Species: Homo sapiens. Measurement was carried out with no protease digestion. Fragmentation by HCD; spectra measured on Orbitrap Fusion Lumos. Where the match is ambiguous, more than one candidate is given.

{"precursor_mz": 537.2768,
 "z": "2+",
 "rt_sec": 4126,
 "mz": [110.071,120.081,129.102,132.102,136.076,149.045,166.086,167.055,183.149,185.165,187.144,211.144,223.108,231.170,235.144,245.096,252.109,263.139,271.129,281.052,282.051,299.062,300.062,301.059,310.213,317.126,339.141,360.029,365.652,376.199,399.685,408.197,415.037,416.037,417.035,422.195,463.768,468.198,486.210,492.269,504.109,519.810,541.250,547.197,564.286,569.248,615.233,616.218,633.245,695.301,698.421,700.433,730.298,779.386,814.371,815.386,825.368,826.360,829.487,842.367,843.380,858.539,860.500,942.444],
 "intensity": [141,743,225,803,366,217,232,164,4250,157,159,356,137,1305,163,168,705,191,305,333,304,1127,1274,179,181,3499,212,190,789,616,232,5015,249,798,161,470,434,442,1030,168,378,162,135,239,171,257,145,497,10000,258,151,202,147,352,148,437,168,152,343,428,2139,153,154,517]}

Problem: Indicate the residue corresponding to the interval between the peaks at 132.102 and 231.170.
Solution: Gap of 99.068 observed, consistent with residue mass 99.068 for valine (V).

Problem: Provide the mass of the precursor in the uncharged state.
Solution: It is 1072.539 Da, since (m/z − 1.00728) × 2 gives that value.

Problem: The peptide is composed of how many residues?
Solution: 9 residues.

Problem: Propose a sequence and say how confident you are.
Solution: NHSFM[Oxidation]PIVL
Confidence: near certain, 99%

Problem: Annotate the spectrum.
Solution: 132.102: y1 | 231.170: y2 | 252.109: b2 | 339.141: b3 | 486.210: b4 | 633.245: b5 | 317.126: b5++ | 730.298: b6 | 365.652: b6++ | 843.380: b7 | 422.195: b7++ | 942.444: b8 | 468.198: b4-H2O | 569.248: b5-CH4SO | 615.233: b5-H2O | 616.218: b5-NH3 | 779.386: b7-CH4SO | 825.368: b7-H2O | 826.360: b7-NH3 | 815.386: a7 | 183.149: internal PI-CO | 211.144: internal PI | 245.096: internal M[Oxidation]P | 310.213: internal PIV | 110.071: immonium H | 120.081: immonium F

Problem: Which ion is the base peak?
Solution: The ion b5 gives the peak at m/z 633.245; it corresponds to the first 5 residues (NHSFM), charge 1+.

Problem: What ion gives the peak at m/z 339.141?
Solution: That's b3 at m/z 339.141, in other words the first 3 residues (NHS), charge 1+.

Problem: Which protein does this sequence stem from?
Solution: Cytochrome c oxidase subunit 2 (MT-CO2, P00403), residues 203 to 211.